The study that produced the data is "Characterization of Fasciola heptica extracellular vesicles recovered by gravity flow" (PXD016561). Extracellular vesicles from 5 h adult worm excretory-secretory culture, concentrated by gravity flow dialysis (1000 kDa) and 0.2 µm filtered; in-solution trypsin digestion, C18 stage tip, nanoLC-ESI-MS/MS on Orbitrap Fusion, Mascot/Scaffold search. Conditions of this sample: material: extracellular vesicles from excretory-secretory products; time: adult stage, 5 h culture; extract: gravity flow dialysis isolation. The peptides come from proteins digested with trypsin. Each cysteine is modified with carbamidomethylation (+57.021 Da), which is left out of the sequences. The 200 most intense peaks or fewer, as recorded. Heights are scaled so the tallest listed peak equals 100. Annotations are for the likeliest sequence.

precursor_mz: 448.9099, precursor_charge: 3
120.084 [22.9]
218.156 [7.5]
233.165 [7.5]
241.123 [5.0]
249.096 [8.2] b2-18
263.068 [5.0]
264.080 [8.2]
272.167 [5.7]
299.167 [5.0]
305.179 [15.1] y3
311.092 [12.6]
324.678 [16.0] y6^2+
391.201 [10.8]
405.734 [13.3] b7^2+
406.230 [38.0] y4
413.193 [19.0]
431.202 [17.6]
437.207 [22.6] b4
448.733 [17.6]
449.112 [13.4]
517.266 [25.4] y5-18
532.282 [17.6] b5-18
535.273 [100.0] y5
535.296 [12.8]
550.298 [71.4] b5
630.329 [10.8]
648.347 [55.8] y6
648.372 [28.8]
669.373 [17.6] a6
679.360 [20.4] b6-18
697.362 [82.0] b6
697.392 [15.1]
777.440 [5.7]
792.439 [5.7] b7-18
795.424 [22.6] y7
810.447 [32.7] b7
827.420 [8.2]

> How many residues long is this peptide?
It contains 12 residues.

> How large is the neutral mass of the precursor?
The value is 1343.708 Da, the product of (m/z − 1.00728) and 3.

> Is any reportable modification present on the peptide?
None to report.

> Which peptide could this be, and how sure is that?
EHGLLFLETSAK, secure

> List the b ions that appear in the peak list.
b4, b5, b6 and b7.

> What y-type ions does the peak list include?
y3, y4, y5, y6 and y7.